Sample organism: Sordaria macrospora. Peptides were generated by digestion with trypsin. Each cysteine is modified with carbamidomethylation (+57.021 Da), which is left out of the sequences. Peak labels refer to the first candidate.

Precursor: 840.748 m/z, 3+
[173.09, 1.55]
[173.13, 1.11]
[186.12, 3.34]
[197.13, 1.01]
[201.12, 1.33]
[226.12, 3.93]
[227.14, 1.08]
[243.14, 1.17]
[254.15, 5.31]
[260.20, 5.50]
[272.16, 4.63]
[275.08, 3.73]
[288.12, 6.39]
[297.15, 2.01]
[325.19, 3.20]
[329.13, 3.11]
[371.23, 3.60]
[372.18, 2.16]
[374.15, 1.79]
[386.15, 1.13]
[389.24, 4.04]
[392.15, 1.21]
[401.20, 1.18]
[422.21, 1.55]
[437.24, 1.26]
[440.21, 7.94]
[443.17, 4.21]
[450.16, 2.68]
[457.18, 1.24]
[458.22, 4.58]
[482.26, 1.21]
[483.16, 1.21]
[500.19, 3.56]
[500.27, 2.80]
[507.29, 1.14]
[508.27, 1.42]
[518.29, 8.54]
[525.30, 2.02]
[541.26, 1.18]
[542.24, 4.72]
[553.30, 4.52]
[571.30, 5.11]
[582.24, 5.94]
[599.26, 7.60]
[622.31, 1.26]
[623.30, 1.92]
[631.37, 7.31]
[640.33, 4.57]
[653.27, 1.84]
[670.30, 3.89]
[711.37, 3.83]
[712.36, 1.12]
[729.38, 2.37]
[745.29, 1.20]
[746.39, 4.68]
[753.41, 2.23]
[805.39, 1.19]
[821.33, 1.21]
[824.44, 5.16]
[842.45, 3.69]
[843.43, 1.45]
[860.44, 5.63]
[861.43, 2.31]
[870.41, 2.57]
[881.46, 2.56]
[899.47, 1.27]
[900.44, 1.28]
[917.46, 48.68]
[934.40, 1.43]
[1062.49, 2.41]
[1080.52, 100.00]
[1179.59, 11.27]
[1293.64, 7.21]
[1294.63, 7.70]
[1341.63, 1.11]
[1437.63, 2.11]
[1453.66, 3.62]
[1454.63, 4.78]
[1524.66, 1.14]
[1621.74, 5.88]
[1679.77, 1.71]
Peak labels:
internal LS-CO	173.13
internal LS	201.12
internal AGP	226.12
b3-H2O	254.15
y2	260.20
b3	272.16
internal CN	275.08
internal TAD	288.12
internal AGPA	297.15
b4-H2O	325.19
internal PAC	329.13
y3-H2O	371.23
internal IEE	372.18
internal CNV	374.15
internal GPAC	386.15
y3	389.24
internal LTAD	401.20
y7-NH3++	422.21
b5-H2O	440.21
internal PACN	443.17
internal YGND	450.16
b5	458.22
y4-H2O	500.27
y4	518.29
b6-H2O	553.30
b6	571.30
y5	631.37
b7-H2O	640.33
y6-NH3	729.38
y6	746.39
b8-H2O	753.41
b9-H2O	824.44
b9	842.45
y7	860.44
b10-H2O	881.46
b10	899.47
y8-NH3	900.44
y8	917.46
y9-H2O	1062.49
y9	1080.52
y10	1179.59
y11	1293.64
y11 M+1	1294.63
b14	1341.63
y12	1453.66
y14	1621.74
Sequences that fit:
#1 GLTADLSLAGPACNVYGNDIEELK (prob. 99%)
Modified residues: only the fixed ones
Molecular formula: C108H174N28O39S
Calculated mass: 2519.2214 Da
Matched intensity: 81%
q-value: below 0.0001
Source protein: alpha-glucosidase (SMACR_05780, A0A8S8ZEP9)
Location: 280-303
Taxon: Sordaria macrospora
Measured neutral mass: 2519.222 Da
Residues whose order the peaks leave open: G1-T3, A4-D5, S7-A9, P11-A12, L23-K24